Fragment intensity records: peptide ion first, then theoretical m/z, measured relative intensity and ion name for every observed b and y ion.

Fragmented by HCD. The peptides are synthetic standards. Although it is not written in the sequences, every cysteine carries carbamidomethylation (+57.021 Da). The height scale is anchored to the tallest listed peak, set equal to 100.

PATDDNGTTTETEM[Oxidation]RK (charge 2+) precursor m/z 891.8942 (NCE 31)
169.097 37 b2
385.172 28 b4
500.199 100 b5
680.340 30 y5
807.849 67 y14^2
809.382 21 y6
843.368 55 y15^2
1011.478 33 y8
1169.547 37 y10
1283.590 21 y11

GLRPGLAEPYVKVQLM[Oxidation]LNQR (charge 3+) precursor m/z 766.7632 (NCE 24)
175.119 16 y1
327.214 18 b3
397.730 13 b8^2
417.220 17 y3
509.279 22 y8^2
530.305 16 y4
573.327 54 y9^2
577.322 32 b11^2
622.861 15 y10^2
677.340 41 y5
690.904 100 b13^2
752.919 98 y12^2
754.933 42 b14^2
790.424 63 y6
794.452 79 b8
811.475 28 b15^2
884.993 20 b16^2
918.483 77 y7
941.535 14 b17^2
986.538 36 y17^2
1017.551 81 y8
1054.568 50 b10
1145.646 19 y9
1153.636 83 b11
1281.731 15 b12

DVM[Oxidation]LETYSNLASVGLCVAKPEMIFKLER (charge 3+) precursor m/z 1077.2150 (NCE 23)
175.119 23 y1
215.103 11 b2
362.138 100 b3
475.222 36 b4
604.265 33 b5
645.866 9 y10^2
705.312 18 b6
868.376 8 b7
895.986 17 y15^2
989.037 16 y17^2
1024.555 46 y18^2
1081.097 10 y19^2
1138.119 14 y20^2
1181.635 72 y21^2
1253.572 12 b11
1263.166 52 y22^2
1313.690 95 y23^2
1378.212 42 y24^2
1434.754 39 y25^2

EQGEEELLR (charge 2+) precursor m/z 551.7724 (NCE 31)
175.119 24 y1
258.108 8 b2
288.203 24 y2
315.130 1 b3
330.190 1 y5^2
394.711 1 y6^2
401.287 27 y3
423.222 1 y7^2
444.173 1 b4
487.251 1 y8^2
530.330 36 y4
659.372 54 y5
788.415 11 y6
845.436 100 y7
973.495 1 y8

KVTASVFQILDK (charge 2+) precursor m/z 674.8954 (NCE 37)
147.113 54 y1
228.171 43 b2
262.140 100 y2
329.218 13 b3
367.216 5 b7^2
375.224 75 y3
400.255 10 b4
431.245 1 b8^2
431.755 1 y7^2
487.287 7 b5
488.308 63 y4
586.356 37 b6
616.366 18 y5
733.424 25 b7
763.435 63 y6
861.483 35 b8
862.503 31 y7
949.535 43 y8
974.567 13 b9
1020.572 30 y9
1121.620 87 y10
1202.678 5 b11
1220.688 20 y11

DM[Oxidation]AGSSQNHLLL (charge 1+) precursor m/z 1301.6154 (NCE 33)
263.070 10 b2
334.107 5 b3
391.128 11 b4
478.160 10 b5
495.329 55 y4
609.372 24 y5
737.430 12 y6
807.294 16 b8
824.462 19 y7
911.495 8 y8
944.353 100 b9
968.516 14 y9
1039.553 11 y10
1057.437 71 b10
1170.521 39 b11
1186.589 12 y11

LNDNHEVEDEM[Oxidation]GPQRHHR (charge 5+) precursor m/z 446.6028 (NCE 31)
156.593 1 y2^2
175.119 32 y1
225.122 1 y3^2
228.134 4 b2
277.488 5 y6^3
296.495 5 y7^3
303.173 2 y4^2
312.178 6 y2
345.507 2 y8^3
362.156 1 b6^2
367.202 4 y5^2
388.521 1 y9^3
415.728 30 y6^2
426.863 1 y10^3
444.239 100 y7^2
449.237 12 y3
517.757 28 y8^2
533.725 3 b9^2
582.278 14 y9^2
591.601 3 y14^3
629.615 4 y15^3
639.791 26 y10^2
667.958 3 y16^3
704.313 12 y11^2
723.306 3 b6
753.847 5 y12^2
818.368 4 y13^2
822.374 2 b7
1066.444 3 b9

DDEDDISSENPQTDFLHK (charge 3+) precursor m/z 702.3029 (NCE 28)
147.113 10 y1
231.061 46 b2
284.172 10 y2
360.104 28 b3
397.256 4 y3
475.131 13 b4
493.259 35 y8^2
544.324 5 y4
550.280 15 y9^2
590.158 21 b5
614.801 4 y10^2
658.318 13 y11^2
659.351 7 y5
701.833 100 y12^2
703.242 3 b6
758.376 12 y13^2
760.399 15 y6
815.889 13 y14^2
873.402 25 y15^2
888.457 7 y7
937.924 11 y16^2
985.510 49 y8
1099.553 11 y9
1228.596 3 y10
1315.628 3 y11
1402.660 4 y12

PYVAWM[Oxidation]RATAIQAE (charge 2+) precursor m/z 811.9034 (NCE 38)
148.060 30 y1
219.098 11 y2
261.123 100 b2
347.156 4 y3
360.192 31 b3
431.229 11 b4
460.726 3 b7^2
496.245 5 b8^2
546.768 8 b9^2
582.287 6 b10^2
617.308 3 b5
859.463 5 y8
1092.530 2 b9
1163.567 10 b10
1192.578 3 y10
1263.615 2 y11
1276.651 4 b11

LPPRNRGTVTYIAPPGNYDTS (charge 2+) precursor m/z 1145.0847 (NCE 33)
211.144 2 b2
464.298 3 b4
578.341 2 b5
628.349 2 b11^2
684.891 4 b12^2
720.410 6 b13^2
734.442 3 b6
753.305 10 y7
768.936 4 b14^2
817.462 2 b15^2
845.973 2 b16^2
850.358 71 y8
902.995 8 b17^2
921.395 6 y9
984.526 4 b18^2
1040.016 6 y19^2
1042.040 100 b19^2
1088.543 6 y20^2
1092.563 5 b20^2
1255.691 2 b11
1368.775 3 b12
1439.812 10 b13

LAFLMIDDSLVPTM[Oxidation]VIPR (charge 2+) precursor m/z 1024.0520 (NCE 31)
175.119 4 y1
185.128 13 b2
272.172 34 y2
332.197 70 b3
385.256 10 y3
445.281 23 b4
484.324 4 y4
576.321 24 b5
631.360 2 y5
689.405 6 b6
732.407 2 y6
804.432 2 b7
829.460 100 y7
919.459 2 b8
928.528 24 y8
1006.491 4 b9
1041.613 8 y9
1119.575 1 b10
1128.645 12 y10
1218.644 1 b11
1243.672 9 y11
1358.698 21 y12
1471.782 13 y13
1602.823 9 y14
1715.907 1 y15